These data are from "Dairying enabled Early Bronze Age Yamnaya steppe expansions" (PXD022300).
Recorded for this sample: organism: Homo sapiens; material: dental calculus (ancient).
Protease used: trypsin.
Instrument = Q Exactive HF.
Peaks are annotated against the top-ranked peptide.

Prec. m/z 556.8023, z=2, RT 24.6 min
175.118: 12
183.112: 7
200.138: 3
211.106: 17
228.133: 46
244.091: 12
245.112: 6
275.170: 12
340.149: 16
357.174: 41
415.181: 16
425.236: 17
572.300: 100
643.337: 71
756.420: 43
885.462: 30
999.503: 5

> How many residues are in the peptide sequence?
11 amino acid residues.

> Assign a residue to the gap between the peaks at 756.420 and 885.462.
That is a gap of 129.042, so it matches glutamate (E) (residue mass 129.043).

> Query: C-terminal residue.
K = lysine.

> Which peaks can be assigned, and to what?
275.170: y3
572.300: y6
643.337: y7
756.420: y8
885.462: y9
999.503: y10
228.133: b2
357.174: b3
211.106: b2-NH3
340.149: b3-NH3
200.138: a2
244.091: int NE

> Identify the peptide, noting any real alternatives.
LNELAPAEGAK
Certainty: confident, 99%

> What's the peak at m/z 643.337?
The ion observed at m/z 643.337 is y7. It represents the last 7 residues (APAEGAK), charge 1+.

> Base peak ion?
The signal at m/z 572.300 corresponds to y6, namely the last 6 residues (PAEGAK), charge 1+.

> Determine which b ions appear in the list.
b2 and b3.